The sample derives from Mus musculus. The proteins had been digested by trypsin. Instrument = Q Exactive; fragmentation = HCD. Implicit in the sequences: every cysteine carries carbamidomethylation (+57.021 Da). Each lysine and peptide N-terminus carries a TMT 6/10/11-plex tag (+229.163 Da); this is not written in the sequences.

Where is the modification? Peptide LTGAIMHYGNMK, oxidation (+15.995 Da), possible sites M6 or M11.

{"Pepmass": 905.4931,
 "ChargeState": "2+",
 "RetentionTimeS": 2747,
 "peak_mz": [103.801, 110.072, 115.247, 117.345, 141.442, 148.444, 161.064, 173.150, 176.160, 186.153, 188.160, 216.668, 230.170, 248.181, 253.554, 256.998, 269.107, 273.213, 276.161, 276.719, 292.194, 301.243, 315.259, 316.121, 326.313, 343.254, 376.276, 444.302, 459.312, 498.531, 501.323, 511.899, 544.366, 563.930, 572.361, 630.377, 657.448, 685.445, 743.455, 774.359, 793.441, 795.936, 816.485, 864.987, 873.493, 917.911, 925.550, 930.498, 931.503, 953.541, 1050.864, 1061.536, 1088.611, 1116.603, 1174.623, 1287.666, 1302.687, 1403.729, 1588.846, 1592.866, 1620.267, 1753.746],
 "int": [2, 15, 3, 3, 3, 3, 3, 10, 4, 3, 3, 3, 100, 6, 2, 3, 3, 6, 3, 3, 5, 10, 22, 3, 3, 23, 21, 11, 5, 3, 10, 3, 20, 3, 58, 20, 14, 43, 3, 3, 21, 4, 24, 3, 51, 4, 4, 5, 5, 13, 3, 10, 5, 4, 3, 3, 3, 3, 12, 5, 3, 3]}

The site is M11: LTGAIMHYGNM(+15.99)K. The site that agrees with b6 at 816.485, b7 at 953.541 and b8 at 1116.603 is M11 and not M6.

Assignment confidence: 0.99
What each peak is: 376.276 = y1, 343.254 = b1, 444.302 = b2, 501.323 = b3, 572.361 = b4, 685.445 = b5, 816.485 = b6, 953.541 = b7, 1116.603 = b8, 1287.666 = b10, 459.312 = y2-CH4SO, 630.377 = y4-CH4SO, 793.441 = y5-CH4SO, 930.498 = y6-CH4SO, 1061.536 = y7-CH4SO, 1174.623 = y8-CH4SO, 1302.687 = y10-CH4SO, 1403.729 = y11-CH4SO, 315.259 = a1, 544.366 = a4, 657.448 = a5, 925.550 = a7, 1088.611 = a8, 873.493 = parent-CH4SO²⁺, 110.072 = immonium H, 230.170 = cleaved tag, 931.503 = y6-CH4SO M+1